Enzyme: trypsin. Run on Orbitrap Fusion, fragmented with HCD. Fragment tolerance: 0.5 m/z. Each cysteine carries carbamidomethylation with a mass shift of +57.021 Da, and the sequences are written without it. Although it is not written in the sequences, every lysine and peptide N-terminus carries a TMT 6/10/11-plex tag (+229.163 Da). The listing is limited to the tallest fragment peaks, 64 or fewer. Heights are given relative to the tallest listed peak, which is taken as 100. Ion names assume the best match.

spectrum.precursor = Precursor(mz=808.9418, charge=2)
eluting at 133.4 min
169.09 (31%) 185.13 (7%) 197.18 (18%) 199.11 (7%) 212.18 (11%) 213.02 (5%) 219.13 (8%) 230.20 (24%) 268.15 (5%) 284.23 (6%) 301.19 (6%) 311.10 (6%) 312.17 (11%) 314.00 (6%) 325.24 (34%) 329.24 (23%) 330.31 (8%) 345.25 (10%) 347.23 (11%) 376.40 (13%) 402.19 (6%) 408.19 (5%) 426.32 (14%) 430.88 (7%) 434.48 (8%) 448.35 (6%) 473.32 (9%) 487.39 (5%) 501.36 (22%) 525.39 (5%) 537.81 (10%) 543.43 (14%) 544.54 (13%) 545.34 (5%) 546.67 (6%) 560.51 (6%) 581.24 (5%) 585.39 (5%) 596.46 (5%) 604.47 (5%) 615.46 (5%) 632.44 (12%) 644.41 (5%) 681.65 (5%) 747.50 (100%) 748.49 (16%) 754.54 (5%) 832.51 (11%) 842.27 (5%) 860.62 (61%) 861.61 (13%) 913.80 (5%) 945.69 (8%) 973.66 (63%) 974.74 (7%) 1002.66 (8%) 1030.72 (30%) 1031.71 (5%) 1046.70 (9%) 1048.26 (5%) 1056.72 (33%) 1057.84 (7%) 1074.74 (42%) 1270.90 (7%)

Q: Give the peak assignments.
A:
  219.13 y2
  329.24 y3-H2O
  345.25 b1
  347.23 y3
  402.19 b2
  473.32 a3
  501.36 b3
  525.39 y5-H2O
  543.43 y5
  604.47 a4
  632.44 b4
  644.41 y6
  747.50 b5
  748.49 b5 13C
  832.51 a6
  860.62 b6
  861.61 b6 13C
  945.69 a7
  973.66 b7
  974.74 b7 13C
  1046.70 a8
  1056.72 b8-H2O
  1057.84 b8-H2O 13C
  1074.74 b8
  1270.90 b10

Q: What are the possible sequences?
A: DGVMDLLTPVQTV
Est. probability: 99%

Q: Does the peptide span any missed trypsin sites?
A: Count: 0.

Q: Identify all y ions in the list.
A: y2, y3, y5 and y6.